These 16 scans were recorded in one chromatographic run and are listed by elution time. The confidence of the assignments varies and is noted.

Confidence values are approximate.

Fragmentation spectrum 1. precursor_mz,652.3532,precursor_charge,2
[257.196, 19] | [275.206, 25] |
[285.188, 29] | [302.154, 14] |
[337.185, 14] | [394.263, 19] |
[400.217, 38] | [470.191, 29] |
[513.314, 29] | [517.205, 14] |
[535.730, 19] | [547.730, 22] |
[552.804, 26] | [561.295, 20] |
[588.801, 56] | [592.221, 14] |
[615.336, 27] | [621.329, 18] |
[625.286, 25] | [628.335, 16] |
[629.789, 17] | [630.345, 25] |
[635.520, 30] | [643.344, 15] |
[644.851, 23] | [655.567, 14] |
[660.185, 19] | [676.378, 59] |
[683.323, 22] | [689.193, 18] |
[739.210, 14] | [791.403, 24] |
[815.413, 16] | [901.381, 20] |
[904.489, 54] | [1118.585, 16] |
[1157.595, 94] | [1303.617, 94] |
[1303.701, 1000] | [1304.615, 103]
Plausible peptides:
* K(cam)VDIDYTHKK, 85%
* (cam)-KVDIDYTHKK, 5%
Same sequence; the site is what is uncertain.
Cleavages seen: 7 of 9; Protein: Elongation factor G (fusA, B8H414); Protein's organism: Caulobacter vibrioides
Peak identities for the leading candidate:
a2: 257.20
y2: 275.21
b2: 285.19
b3: 400.22
y4: 513.31
b5: 628.34
prec-H2O++: 643.34
y5: 676.38
b6: 791.40
y7: 904.49
y9: 1118.59
b9: 1157.60
prec: 1303.70

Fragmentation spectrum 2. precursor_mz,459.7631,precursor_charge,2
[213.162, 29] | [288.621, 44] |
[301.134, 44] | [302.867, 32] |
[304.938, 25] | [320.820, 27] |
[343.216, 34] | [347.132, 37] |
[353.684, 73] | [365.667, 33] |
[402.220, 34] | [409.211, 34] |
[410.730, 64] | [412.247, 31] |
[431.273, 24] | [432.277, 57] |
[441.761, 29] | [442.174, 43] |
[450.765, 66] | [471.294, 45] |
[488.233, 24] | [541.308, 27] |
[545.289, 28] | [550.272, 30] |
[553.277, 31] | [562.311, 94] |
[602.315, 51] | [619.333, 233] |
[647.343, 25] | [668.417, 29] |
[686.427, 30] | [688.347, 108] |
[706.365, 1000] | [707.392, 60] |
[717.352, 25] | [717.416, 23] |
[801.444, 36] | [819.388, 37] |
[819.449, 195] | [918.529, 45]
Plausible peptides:
* VLSGMAK(cam)R, 70%
Peak identities:
b2: 213.16
y6++: 353.68
y3: 431.27
y4-NH3: 545.29
y4: 562.31
y5-NH3: 602.32
y5: 619.33
y6-H2O: 688.35
y6: 706.37
y7-H2O: 801.44
y7: 819.45

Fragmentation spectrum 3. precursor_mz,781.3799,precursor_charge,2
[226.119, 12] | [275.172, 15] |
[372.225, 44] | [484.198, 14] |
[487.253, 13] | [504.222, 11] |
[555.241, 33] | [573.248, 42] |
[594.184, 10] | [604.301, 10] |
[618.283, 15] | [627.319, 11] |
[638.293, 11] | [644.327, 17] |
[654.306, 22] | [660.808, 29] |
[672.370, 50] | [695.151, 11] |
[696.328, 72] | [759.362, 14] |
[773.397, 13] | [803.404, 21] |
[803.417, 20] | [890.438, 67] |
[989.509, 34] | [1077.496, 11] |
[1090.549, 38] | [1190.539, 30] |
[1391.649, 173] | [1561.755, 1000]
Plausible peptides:
* AVADDTVSMK(cam)DPQK, 75%
Peak identities:
y2: 275.17
y3: 372.23
y4: 487.25
b6-H2O: 555.24
b6: 573.25
b7-H2O: 654.31
y11++: 660.81
y5: 672.37
y12++: 696.33
b8: 759.36
y6: 803.40
y7: 890.44
y8: 989.51
y9: 1090.55
b11: 1190.54
y12: 1391.65
prec: 1561.76

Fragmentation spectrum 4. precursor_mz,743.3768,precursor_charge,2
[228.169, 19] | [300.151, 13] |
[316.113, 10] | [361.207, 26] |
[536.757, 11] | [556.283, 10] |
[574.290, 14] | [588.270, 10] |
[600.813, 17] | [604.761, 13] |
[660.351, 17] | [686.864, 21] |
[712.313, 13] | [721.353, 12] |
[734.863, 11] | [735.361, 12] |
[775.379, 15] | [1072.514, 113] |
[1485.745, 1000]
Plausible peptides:
* DAVKPEADAVEVDK, 90%
Cleavages seen: 5 of 13; Protein: TonB-dependent outer membrane channel HutA (hutA, A0A0H3CA06); Protein's organism: Caulobacter vibrioides; Termini: one end was not made by the enzyme
Peak identities:
y3: 361.21
y10++: 536.76
y11++: 600.81
y6: 660.35
prec-NH3++: 734.86
prec-NH3++ isotope: 735.36
y7: 775.38
y10: 1072.51
prec: 1485.75

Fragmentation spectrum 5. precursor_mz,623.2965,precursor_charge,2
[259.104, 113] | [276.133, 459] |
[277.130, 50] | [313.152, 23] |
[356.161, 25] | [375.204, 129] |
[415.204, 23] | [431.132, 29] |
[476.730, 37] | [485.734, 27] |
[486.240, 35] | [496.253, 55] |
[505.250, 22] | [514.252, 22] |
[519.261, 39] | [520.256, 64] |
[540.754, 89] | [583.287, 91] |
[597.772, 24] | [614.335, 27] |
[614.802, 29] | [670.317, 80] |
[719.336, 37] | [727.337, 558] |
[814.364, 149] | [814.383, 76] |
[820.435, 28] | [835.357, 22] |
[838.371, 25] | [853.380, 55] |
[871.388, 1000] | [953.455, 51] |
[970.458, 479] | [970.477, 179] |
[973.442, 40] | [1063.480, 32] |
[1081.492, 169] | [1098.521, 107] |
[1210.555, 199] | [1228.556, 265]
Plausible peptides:
* FQVGSGSSSYAR, 99%
Cleavages seen: 8 of 11; Protein: Chemoreceptor McpA (mcpA, Q00986); Protein's organism: Caulobacter vibrioides
Peak identities:
b2-NH3: 259.10
b2: 276.13
b3: 375.20
b4-NH3: 415.20
y10-H2O++: 476.73
y10++: 485.73
y4: 496.25
b5: 519.26
y11-H2O++: 540.75
y5: 583.29
y6: 670.32
y7: 727.34
y8: 814.36
y9-H2O: 853.38
y9: 871.39
y10: 970.46
y11-NH3: 1081.49
y11: 1098.52

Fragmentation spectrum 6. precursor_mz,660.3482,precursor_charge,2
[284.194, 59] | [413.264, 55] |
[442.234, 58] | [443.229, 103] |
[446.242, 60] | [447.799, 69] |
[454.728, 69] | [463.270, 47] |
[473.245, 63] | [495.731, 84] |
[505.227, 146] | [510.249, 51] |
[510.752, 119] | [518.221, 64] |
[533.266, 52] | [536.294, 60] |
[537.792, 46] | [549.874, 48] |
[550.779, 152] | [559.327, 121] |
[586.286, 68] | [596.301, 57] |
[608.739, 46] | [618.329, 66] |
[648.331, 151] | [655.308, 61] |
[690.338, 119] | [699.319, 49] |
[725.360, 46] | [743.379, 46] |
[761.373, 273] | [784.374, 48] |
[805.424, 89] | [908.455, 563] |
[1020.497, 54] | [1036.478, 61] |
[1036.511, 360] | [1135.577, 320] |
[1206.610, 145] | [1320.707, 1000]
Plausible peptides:
* IAVQFAK(cam)ENDK, 75%
Peak identities:
b3: 284.19
internal AVQF: 446.24
y7++: 454.73
y4: 505.23
y8-NH3++: 510.25
b5: 559.33
y5: 690.34
y6-H2O: 743.38
y6: 761.37
y7: 908.46
y8: 1036.51
y9: 1135.58
y10: 1206.61

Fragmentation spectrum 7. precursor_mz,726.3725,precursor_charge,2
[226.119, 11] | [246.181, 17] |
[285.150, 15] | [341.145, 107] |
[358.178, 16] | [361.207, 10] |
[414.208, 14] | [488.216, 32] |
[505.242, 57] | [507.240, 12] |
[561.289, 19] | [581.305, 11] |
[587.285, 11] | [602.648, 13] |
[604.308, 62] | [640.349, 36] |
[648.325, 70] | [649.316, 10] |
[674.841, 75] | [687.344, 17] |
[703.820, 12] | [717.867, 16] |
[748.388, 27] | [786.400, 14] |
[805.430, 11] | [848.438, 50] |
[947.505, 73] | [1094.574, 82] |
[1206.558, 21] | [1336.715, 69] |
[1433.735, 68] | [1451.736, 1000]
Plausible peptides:
* DGK(cam)FVTVSEADVK, 70%
Peak identities:
y2: 246.18
b3-NH3: 341.15
y3: 361.21
b4-NH3: 488.22
b4: 505.24
y5: 561.29
b5-NH3: 587.29
b5: 604.31
y11++: 640.35
y6: 648.33
b6-H2O: 687.34
prec-NH3++: 717.87
y8: 848.44
y9: 947.51
y10: 1094.57
b11: 1206.56
y12: 1336.72
prec: 1451.74

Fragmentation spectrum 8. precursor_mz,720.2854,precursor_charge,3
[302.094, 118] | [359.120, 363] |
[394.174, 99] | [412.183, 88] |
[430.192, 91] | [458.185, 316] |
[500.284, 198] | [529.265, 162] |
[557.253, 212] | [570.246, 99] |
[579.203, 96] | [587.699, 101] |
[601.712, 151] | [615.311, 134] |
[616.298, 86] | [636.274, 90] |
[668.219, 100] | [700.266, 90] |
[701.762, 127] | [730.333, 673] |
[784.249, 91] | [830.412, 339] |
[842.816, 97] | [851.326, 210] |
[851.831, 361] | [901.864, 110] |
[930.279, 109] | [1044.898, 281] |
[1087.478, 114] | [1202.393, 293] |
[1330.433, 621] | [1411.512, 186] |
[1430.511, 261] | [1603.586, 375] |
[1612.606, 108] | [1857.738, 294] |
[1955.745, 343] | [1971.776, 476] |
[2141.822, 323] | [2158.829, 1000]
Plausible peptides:
* ADDGVVDAEFEEVDDNKPAA with an iron(III) ion in place of three protons (+52.911 Da); the site is not settled, 40%
Peak identities:
b3: 302.09
b4: 359.12
a5: 430.19
b5: 458.19
y5: 500.28
a6: 529.27
b6: 557.25
y6: 615.31
y7: 730.33
y15-NH3++: 842.82
y15++: 851.33
y15++ isotope: 851.83
y10: 1087.48
b12: 1330.43
b13-H2O: 1411.51
y17: 1857.74
y18-NH3: 1955.75
prec: 2158.83

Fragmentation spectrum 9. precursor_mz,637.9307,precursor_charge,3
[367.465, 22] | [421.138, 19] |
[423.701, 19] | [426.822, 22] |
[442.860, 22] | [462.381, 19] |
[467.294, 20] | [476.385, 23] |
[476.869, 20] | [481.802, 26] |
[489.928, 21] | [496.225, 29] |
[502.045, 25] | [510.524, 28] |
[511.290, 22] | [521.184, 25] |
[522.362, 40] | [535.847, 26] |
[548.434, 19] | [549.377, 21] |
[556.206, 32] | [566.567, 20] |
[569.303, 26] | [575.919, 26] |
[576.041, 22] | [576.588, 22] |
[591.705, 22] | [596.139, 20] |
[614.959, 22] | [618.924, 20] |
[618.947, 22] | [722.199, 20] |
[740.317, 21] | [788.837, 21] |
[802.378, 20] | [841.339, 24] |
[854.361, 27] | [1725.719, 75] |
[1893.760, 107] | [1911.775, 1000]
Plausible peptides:
* GEMDIQEQAATYDAFGK + a calcium ion in place of two protons (+37.947 Da) (site open), 40%
Peak identities:
y16+++: 618.92
y13++: 740.32
y14-H2O++: 788.84
y15-H2O++: 854.36
y15: 1725.72
prec: 1911.78

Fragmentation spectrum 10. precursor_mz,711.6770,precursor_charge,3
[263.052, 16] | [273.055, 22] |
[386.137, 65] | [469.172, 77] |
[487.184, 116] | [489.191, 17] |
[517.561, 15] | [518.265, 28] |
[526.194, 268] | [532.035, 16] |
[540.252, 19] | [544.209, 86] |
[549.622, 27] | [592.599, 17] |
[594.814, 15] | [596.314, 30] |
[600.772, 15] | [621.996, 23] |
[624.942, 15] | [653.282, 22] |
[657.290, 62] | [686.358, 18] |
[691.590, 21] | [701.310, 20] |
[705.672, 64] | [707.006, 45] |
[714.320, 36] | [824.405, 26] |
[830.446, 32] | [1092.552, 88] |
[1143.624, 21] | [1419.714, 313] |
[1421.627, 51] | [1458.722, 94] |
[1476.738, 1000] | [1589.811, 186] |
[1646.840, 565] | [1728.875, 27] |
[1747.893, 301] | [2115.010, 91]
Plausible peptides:
* C(pyrocam)ELTGIGPMVGHNVSHSNIK, 40%
Peak identities:
b2: 273.06
b3: 386.14
b4-H2O: 469.17
b4: 487.18
y9++: 518.27
b5-H2O: 526.19
b5: 544.21
y11++: 596.31
b6: 657.29
prec-H2O+++: 705.67
b7: 714.32
y10: 1092.55
y13: 1419.71
y14-H2O: 1458.72
y14: 1476.74
y15: 1589.81
y16: 1646.84
y17: 1747.89

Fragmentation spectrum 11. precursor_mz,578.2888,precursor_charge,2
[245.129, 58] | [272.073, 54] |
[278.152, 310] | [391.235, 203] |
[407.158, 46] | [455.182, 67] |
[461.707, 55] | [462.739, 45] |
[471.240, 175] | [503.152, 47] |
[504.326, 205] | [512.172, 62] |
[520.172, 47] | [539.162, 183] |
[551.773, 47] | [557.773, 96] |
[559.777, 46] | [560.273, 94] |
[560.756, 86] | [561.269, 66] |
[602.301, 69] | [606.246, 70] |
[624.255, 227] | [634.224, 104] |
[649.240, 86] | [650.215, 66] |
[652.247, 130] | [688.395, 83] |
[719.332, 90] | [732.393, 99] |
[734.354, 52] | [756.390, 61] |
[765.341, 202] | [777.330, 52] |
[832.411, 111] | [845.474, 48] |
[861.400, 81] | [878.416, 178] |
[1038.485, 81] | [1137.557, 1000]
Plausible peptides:
* VDGQDLLIMK plus an aluminium ion in place of three protons (+23.958 Da), site not determined, 90%
Protein: Co-chaperonin GroES (groES, B8H164); Protein's organism: Caulobacter vibrioides
Peak identities:
y2: 278.15
y3: 391.24
y8++: 471.24
y4: 504.33
b5: 539.16
a6: 624.26
b6: 652.25
y6: 756.39
b7: 765.34
b8-NH3: 861.40
b8: 878.42
y9-H2O: 1038.49

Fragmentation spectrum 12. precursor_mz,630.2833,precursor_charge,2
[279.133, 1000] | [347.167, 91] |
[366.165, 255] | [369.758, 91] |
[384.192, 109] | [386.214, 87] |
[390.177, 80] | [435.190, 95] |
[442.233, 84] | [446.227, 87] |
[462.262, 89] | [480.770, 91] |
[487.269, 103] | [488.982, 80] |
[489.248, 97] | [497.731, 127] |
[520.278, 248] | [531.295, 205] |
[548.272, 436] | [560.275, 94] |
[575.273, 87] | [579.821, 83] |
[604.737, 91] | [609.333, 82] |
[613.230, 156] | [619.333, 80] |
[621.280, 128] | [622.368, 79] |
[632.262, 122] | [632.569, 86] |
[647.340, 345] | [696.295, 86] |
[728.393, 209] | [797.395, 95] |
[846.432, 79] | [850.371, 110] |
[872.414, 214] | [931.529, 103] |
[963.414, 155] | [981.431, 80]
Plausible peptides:
* VGLDYVSC(cam)SPY, 70%
Peak identities:
y2: 279.13
y3: 366.17
a5: 520.28
b5: 548.27
y5: 613.23
prec-H2O++: 621.28
b6: 647.34
b9-H2O: 963.41
b9: 981.43

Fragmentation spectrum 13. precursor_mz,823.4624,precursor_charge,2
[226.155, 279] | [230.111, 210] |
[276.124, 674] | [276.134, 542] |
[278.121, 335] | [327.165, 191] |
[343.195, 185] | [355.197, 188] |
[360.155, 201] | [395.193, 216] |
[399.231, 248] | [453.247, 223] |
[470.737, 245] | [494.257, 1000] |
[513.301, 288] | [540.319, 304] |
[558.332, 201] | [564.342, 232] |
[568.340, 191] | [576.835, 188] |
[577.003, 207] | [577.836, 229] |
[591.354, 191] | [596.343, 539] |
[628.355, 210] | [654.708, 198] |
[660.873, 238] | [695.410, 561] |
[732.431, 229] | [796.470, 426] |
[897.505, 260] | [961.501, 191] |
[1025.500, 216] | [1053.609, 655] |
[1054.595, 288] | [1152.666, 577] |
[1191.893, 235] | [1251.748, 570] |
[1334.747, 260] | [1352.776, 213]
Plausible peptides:
* ATVTALKPDGVVVTQF, 90%
Cleavages seen: 5 of 15; Protein: Adenosine 5'-monophosphoramidase (CCNA_02555, A0A0H3CAT7); Protein's organism: Caulobacter vibrioides; Termini: one end was not made by the enzyme
Peak identities:
y2-H2O: 276.13
b4-H2O: 355.20
y3: 395.19
y4: 494.26
b12++: 576.84
y12-H2O++: 628.36
b9: 897.51
y9: 961.50
b12: 1152.67
b13: 1251.75
b14: 1352.78

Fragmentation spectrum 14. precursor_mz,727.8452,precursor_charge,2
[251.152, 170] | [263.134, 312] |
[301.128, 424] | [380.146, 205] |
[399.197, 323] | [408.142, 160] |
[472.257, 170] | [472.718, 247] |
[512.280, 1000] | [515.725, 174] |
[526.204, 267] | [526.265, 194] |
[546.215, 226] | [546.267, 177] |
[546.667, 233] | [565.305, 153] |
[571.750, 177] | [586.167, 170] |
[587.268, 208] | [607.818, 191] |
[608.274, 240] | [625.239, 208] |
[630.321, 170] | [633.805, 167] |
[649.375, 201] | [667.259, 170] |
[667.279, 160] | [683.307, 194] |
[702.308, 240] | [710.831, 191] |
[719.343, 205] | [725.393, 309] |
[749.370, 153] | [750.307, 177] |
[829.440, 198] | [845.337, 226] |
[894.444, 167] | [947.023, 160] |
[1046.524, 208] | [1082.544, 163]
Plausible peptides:
* EGWNGWNVLHTAA, 90%
Cleavages seen: 4 of 12; Protein: NADH-quinone oxidoreductase (nuoG, A0A0H3C8S6); Protein's organism: Caulobacter vibrioides; Termini: one end was not made by the enzyme
Peak identities:
y4: 399.20
y5: 512.28
b5-H2O: 526.20
y7: 725.39
y8-NH3: 894.44
y10: 1082.54

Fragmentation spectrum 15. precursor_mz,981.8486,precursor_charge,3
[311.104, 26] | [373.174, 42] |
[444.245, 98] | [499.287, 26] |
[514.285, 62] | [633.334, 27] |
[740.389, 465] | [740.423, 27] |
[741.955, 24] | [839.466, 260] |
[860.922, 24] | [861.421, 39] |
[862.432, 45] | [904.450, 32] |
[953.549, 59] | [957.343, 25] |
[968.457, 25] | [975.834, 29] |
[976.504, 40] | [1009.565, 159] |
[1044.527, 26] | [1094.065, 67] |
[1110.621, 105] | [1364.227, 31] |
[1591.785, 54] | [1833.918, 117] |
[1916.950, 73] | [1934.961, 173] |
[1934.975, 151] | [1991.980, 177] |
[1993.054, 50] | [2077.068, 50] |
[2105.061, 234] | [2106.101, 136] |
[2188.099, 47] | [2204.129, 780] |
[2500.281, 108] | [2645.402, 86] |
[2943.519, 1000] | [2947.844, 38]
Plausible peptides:
* NPSPTFVHGVNGLGDVELTGLVPAQPEAK, 90%
Cleavages seen: 9 of 28; Protein: Inosine-uridine nucleoside N-ribohydrolase (CCNA_02698, A0A0H3CBA8); Protein's organism: Caulobacter vibrioides
Peak identities:
y4: 444.25
y7: 740.39
y8: 839.47
b17++: 860.92
b17++ isotope: 861.42
prec-H2O+++: 975.83
y10: 1009.57
b21-NH3++: 1044.53
b22-NH3++: 1094.07
y11: 1110.62
b16: 1591.79
b18: 1833.92
b19-H2O: 1916.95
b19: 1934.96
b20: 1991.98
a21: 2077.07
b21: 2105.06
b22: 2204.13
b25: 2500.28
y26: 2645.40
prec: 2943.52

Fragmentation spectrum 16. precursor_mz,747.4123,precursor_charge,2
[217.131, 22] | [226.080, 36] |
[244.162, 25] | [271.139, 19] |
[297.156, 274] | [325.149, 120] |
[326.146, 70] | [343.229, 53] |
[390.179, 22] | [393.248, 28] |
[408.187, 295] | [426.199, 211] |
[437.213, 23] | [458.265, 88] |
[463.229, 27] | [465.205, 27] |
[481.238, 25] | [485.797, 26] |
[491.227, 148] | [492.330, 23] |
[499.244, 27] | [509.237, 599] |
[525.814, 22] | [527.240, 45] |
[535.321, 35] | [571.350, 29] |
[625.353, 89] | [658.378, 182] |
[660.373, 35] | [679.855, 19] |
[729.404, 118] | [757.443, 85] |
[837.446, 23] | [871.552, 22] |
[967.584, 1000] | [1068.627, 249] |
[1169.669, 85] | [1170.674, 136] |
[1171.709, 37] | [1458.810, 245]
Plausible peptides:
* AN(-nh3)GVTTPLVSIDPVK, 70%
Peak identities:
b3: 226.08
a4: 297.16
b4: 325.15
y3: 343.23
b5-H2O: 408.19
b5: 426.20
y4: 458.27
b6-H2O: 509.24
y10-H2O++: 525.81
b6: 527.24
y5: 571.35
internal PLVSID: 625.35
y6: 658.38
y7: 757.44
y9: 967.58
y10: 1068.63
y11: 1169.67

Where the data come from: The sample was prepared from Caulobacter vibrioides NA1000. Experimental condition: strain: NA1000; medium: PYE. Proteins were cut into peptides with trypsin. Instrument: timsTOF Pro.